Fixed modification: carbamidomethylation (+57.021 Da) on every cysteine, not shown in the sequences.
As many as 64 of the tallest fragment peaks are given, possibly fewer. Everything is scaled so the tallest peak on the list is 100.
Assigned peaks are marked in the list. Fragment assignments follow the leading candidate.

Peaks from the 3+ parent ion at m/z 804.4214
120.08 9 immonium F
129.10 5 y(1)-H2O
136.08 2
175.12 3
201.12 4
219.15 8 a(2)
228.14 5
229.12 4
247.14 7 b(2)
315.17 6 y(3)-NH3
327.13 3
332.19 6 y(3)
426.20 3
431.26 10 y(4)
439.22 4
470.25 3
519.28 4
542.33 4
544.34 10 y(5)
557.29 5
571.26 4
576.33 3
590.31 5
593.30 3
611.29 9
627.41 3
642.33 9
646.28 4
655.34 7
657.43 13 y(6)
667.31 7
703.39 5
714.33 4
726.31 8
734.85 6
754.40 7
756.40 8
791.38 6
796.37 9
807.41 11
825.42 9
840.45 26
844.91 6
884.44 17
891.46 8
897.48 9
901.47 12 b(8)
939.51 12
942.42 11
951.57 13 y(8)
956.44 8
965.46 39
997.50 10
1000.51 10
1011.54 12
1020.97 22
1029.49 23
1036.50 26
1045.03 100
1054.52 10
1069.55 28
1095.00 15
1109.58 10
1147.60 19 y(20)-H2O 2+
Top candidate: VFLSKPNDVNADCFFLLVQGK
Match probability: 0.90
Elemental formula: C111H171N27O31S
Precursor mass error: +2.8 ppm
Intensity explained: 17%
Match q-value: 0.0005
Protein: Transcription initiation factor IIF subunit alpha (BN1205_083690, B9PTK9)
Species: Toxoplasma gondii
Neutral mass: 2410.242 Da

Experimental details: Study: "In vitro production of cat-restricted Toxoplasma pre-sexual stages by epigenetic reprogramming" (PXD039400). The study covers Homo sapiens and Toxoplasma gondii RH. Sample details: strain: RH AP2XII-1 mAID / AP2XI-2 mAID; material: infected human foreskin fibroblast cells; genotype: AP2XII-1 and AP2XI-2 conditional double knockdown (auxin-inducible degron); treatment: indole-3-acetic acid (AP2 depletion); time: 48 h; medium: DMEM with 10% fetal bovine serum. Digestion of the proteins employed trypsin. Source instrument: Q Exactive HF.